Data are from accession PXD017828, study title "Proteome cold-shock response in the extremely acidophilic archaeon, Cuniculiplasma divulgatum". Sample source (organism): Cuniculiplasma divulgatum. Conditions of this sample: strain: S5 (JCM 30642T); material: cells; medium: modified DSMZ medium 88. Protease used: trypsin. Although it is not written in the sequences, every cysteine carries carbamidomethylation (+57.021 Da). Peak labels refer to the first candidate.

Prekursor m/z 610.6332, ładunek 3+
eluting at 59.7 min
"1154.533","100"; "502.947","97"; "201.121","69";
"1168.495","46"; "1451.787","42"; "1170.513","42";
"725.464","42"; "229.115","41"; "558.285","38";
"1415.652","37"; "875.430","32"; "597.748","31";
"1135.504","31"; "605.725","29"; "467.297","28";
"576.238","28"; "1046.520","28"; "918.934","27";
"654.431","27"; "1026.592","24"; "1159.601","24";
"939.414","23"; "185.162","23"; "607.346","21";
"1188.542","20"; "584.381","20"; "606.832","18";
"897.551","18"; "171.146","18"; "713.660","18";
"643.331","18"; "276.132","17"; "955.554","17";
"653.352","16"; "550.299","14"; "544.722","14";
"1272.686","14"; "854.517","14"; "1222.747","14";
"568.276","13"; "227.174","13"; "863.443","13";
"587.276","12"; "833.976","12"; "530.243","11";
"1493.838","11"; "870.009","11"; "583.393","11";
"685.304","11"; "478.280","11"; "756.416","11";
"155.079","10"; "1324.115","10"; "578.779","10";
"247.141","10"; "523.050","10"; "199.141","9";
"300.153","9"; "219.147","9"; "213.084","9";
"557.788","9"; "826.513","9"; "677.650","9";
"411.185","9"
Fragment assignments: 653.35 y_5, 1415.65 y_12
Proposed peptide: TLSISCEIEGSEYTIK, probability 60%
Measured neutral mass: 1828.878 Da